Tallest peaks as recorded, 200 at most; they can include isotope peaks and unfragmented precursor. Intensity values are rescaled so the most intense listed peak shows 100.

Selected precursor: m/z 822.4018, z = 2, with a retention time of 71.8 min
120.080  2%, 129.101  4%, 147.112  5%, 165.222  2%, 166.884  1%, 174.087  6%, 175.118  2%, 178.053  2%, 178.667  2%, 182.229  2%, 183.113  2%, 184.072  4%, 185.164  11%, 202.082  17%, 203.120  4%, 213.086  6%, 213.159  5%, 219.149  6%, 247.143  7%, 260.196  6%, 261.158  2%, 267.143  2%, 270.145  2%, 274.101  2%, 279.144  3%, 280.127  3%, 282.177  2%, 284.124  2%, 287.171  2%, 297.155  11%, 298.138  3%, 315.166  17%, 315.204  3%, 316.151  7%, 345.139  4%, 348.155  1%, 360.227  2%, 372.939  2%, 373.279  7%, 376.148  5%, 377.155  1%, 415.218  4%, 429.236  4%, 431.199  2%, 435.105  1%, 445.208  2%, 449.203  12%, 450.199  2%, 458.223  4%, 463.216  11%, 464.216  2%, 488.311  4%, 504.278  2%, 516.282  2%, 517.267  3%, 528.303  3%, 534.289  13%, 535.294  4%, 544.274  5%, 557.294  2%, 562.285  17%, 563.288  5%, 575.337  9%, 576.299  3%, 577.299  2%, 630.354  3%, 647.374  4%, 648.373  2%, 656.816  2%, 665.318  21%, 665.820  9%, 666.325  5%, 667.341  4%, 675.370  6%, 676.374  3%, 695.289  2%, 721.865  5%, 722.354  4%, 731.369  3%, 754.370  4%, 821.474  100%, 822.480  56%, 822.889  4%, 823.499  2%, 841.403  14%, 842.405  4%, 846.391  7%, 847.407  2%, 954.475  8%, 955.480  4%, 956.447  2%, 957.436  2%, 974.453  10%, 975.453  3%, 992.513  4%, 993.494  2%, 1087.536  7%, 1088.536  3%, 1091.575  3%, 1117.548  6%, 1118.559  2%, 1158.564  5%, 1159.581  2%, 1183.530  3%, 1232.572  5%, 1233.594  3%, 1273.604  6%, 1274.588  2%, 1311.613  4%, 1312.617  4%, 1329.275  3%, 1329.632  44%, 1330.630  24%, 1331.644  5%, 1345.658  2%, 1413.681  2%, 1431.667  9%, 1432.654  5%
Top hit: NSLPDYLSSYKNDK [firm]
Modifications: none
Calculated mass: 1642.7839 Da
Precursor error: +3.2 ppm
Intensity explained: 32%
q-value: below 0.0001
Species: Bacillus atrophaeus
Observed mass: 1642.789 Da
Order taken from the database: N1-S2, Y6-L7, K11-D13
Marked peaks: 129.101: y1-H2O; 147.112: y1; 174.087: a2; 184.072: b2-H2O; 202.082: b2; 287.171: a3; 297.155: b3-H2O; 298.138: b3-NH3; 315.166: b3; 376.148: internal PDY; 377.155: internal PDY iso1; 504.278: y4; 665.318: y11(2+); 665.820: y11(2+) iso1; 666.325: y11(2+) iso2; 667.341: y5; 721.865: y12(2+); 754.370: y6; 841.403: y7; 842.405: y7 iso1; 1117.548: y9; 1118.559: y9 iso1; 1232.572: y10; 1311.613: y11-H2O; 1312.617: y11-H2O iso1; 1329.632: y11; 1330.630: y11 iso1; 1331.644: y11 iso2

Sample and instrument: Derived from Bacillus atrophaeus ATCC 9372. Sample conditions: strain: ATCC 9372; material: spores; extract: SDS-PAGE single band, trypsin digest. Digestion protease: trypsin. Instrument for these spectra: Q Exactive HF.